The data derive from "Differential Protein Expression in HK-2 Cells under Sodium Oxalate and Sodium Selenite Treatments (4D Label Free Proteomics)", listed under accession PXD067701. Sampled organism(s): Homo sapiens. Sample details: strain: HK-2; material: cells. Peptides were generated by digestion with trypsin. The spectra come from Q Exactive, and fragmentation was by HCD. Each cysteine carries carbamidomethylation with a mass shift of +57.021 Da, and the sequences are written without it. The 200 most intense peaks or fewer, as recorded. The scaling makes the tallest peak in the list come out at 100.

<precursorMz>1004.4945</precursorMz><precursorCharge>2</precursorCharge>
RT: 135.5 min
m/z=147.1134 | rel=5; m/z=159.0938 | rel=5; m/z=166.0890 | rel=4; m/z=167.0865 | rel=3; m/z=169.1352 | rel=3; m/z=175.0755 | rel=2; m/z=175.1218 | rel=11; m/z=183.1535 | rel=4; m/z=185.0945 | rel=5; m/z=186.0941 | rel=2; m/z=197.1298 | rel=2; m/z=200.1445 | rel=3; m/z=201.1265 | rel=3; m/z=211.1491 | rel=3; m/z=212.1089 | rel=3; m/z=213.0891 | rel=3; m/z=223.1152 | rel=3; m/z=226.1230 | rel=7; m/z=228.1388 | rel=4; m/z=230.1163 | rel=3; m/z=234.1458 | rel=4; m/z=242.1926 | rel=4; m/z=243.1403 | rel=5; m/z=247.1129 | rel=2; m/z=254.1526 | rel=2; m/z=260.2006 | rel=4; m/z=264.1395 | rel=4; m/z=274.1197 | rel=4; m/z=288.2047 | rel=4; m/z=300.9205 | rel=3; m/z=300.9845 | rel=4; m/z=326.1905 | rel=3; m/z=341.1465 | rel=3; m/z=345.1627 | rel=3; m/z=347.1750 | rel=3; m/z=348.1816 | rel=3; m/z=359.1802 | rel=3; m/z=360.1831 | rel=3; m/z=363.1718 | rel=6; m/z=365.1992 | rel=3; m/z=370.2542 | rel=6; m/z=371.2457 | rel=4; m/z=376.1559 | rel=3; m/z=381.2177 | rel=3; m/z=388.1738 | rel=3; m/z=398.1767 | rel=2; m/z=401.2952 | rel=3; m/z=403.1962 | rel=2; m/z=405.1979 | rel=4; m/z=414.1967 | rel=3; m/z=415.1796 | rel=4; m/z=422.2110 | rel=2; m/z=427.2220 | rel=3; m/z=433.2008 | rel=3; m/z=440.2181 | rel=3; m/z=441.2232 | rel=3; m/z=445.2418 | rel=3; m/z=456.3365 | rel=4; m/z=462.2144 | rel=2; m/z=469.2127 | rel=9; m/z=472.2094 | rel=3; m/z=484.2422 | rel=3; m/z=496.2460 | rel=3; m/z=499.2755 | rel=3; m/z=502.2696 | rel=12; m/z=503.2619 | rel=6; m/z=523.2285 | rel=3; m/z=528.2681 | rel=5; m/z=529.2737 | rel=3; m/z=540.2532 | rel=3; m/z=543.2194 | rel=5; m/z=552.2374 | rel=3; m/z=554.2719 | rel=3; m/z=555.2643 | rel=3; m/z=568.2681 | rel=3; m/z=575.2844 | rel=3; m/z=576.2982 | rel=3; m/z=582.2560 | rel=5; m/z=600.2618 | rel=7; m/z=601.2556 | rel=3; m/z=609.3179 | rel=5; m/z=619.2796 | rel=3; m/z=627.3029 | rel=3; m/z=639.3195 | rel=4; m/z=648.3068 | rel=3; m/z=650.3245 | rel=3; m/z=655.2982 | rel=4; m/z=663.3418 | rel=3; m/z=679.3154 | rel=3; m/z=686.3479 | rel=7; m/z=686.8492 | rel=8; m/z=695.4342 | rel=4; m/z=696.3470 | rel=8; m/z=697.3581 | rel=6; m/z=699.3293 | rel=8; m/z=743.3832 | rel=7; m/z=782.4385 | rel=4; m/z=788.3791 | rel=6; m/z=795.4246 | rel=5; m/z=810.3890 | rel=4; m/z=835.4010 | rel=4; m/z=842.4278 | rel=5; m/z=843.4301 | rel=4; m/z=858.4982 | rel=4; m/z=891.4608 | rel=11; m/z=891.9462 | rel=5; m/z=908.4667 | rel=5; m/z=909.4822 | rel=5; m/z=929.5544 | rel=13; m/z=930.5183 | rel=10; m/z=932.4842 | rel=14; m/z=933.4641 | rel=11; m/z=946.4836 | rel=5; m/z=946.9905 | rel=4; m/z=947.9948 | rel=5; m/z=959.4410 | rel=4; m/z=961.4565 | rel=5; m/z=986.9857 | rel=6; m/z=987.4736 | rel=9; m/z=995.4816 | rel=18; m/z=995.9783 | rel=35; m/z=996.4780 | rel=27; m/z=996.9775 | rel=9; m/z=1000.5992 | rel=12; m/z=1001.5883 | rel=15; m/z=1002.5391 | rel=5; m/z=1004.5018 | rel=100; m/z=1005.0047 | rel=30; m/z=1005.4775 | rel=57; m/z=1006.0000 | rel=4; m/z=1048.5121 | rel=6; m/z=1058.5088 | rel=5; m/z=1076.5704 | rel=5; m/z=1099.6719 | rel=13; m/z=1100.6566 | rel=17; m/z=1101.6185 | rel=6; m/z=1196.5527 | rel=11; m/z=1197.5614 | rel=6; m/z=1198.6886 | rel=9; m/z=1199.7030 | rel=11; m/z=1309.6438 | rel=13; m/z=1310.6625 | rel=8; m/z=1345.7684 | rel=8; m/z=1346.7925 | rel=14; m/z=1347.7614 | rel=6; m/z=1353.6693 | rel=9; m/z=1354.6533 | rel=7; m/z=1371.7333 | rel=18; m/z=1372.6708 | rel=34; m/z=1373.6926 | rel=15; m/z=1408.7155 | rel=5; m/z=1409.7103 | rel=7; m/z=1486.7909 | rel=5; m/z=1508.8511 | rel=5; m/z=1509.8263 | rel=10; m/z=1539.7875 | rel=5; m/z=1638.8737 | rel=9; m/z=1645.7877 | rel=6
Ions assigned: 147.1134 [y1 +K], 234.1458 [y2 +S], 381.2177 [y3 +F], 609.3179 [y5 +DL], 1196.5527 [y10], 1309.6438 [y11 +I], 1408.7155 [y12 +V], 1539.7875 [y13 +M], 213.0891 [b2 +DP], 341.1465 [b3 +Q], 469.2127 [b5 +GA], 696.3470 [y12-NH3^2], 185.0945 [a2], 995.4816 [p-H2O^2], 995.9783 [p-NH3^2], 996.4780 [p-NH3^2+i], 996.9775 [p-NH3^2+2i], 1197.5614 [y10+i], 1409.7103 [y12+i]
Likeliest peptide: DPQGAMVICEQLGDLFSK (prob. 0.90)
Modified residues: only the fixed ones
Chemical formula: C86H138N22O29S2
Monoisotopic mass: 2006.9441 Da
Precursor error: +15.1 ppm
Matched intensity: 16%
Bonds covered: 10 of 17
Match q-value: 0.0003
Precursor neutral mass: 2006.974 Da
Order not fixed by the main ion series: D1-P2, G4-A5, C9-G13, D14-L15